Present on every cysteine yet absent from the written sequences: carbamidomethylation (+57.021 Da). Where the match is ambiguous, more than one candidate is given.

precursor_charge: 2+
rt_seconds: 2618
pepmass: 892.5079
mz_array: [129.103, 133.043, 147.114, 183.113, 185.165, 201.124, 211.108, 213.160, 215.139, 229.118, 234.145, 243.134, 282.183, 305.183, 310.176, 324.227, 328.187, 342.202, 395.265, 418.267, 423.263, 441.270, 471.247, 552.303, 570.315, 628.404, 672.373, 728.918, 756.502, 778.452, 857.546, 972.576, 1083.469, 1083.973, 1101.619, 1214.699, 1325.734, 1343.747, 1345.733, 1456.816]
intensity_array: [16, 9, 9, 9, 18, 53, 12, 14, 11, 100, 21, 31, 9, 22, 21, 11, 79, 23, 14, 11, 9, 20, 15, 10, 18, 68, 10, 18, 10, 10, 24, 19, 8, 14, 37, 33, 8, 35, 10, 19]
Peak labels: 147.114 -> y1 +K | 234.145 -> y2 +S | 305.183 -> y3 +A | 418.267 -> y4 +L | 628.404 -> y6 +PL | 756.502 -> y7 +K | 857.546 -> y8 +T | 972.576 -> y9 +D | 1101.619 -> y10 +E | 1214.699 -> y11 +I | 1343.747 -> y12 +E | 672.373 -> y12++ | 1456.816 -> y13 +I | 728.918 -> y13++ | 778.452 -> y14++ +V | 229.118 -> b2 +EV | 328.187 -> b3 +V | 441.270 -> b4 +I | 570.315 -> b5 +E | 129.103 -> y1-H2O | 1325.734 -> y12-H2O | 211.108 -> b2-H2O | 310.176 -> b3-H2O | 423.263 -> b4-H2O | 552.303 -> b5-H2O | 201.124 -> a2 | 185.165 -> int. VI-CO | 213.160 -> int. VI | 215.139 -> int. IE-CO | 243.134 -> int. IE | 324.227 -> int. PLL | 342.202 -> int. VIE | 395.265 -> int. PLLA
Leading candidate: EVVIEIEDTKPLLASK
Posterior probability: 0.99
Chemical formula: C80H138N18O27
Calculated mass: 1782.9979 Da
Mass error: +1.9 ppm
Intensity explained: 92%
Bond coverage: 13 of 15
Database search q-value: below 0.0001
Protein: Myoferlin (Myof, Q69ZN7)
Order not fixed by the main ion series: E1-V2, P11-L12

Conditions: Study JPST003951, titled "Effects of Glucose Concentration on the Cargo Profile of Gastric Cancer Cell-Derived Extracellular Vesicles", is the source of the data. The sample comes from Mus musculus. Recorded for this sample: strain: GAN-KP gastric cancer cells; material: extracellular vesicles from conditioned medium. The protease here was trypsin. Instrument: Q Exactive.